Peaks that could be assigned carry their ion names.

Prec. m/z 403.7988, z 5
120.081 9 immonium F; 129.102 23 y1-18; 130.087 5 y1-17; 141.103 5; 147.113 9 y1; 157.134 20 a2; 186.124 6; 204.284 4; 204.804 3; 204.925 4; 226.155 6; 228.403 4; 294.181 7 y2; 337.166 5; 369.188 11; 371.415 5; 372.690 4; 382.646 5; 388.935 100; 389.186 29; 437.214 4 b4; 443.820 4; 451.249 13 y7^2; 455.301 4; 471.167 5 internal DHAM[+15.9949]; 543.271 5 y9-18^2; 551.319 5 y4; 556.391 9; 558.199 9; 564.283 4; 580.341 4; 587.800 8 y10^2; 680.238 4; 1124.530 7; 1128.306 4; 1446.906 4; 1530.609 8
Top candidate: ALDHAM[+15.9949]SVASDHNVKEFK (prob. 90%)
Modifications: oxidation on M6 | Intensity explained: 31% | Protein's organism: Homo sapiens | Neutral mass: 2013.958 Da | Order not shown by the fragments: A1-H4, A5-V8, A9-D11, H12-V14, K15-E16

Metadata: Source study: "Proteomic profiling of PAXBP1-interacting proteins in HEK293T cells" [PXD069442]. The biological material was derived from Homo sapiens. Sample conditions: strain: HEK293T; material: cells; extract: in-gel tryptic digest of gel slices. Enzyme used for proteolysis: trypsin. Instrument: Orbitrap Fusion; fragmentation: HCD.